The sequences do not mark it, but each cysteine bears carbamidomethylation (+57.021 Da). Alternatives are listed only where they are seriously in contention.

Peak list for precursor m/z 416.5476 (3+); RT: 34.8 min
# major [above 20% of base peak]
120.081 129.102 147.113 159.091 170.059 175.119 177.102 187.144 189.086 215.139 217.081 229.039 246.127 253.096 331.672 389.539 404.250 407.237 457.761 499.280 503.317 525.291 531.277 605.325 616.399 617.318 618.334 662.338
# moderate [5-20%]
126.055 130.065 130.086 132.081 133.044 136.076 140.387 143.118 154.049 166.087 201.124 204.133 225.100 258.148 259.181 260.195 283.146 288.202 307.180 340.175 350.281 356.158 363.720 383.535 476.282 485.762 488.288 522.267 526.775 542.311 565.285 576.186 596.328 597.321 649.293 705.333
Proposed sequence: WM(ox)TSLAPNRR (confidence 99%)
Modified residues: oxidation on M2
Chemical formula: C53H86N18O15S
Share of listed intensity explained: 28%
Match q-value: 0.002
Protein: Ephexin-1 (NGEF, Q8N5V2)
Species: Homo sapiens
Precursor neutral mass: 1246.621 Da
Annotation:
y_9-CH4SO++ 499.280
y_1 175.119
y_8++ 457.761
W immonium 159.091
y_9++ 531.277
y_7++ 407.237
y_4-NH3 525.291
y_5-NH3 596.328
y_9-H2O++ 522.267
y_6++ 363.720
y_5++ 307.180
y_4 542.311

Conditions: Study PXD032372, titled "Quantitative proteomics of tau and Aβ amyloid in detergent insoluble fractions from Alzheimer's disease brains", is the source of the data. Source species: Homo sapiens. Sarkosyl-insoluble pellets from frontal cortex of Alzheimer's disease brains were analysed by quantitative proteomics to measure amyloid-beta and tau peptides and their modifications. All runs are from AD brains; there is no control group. The sample: material: frontal cortex; clinical group: Alzheimer's disease. Proteolytic enzyme: trypsin. The instrument was Orbitrap Eclipse, and the fragmentation method was HCD.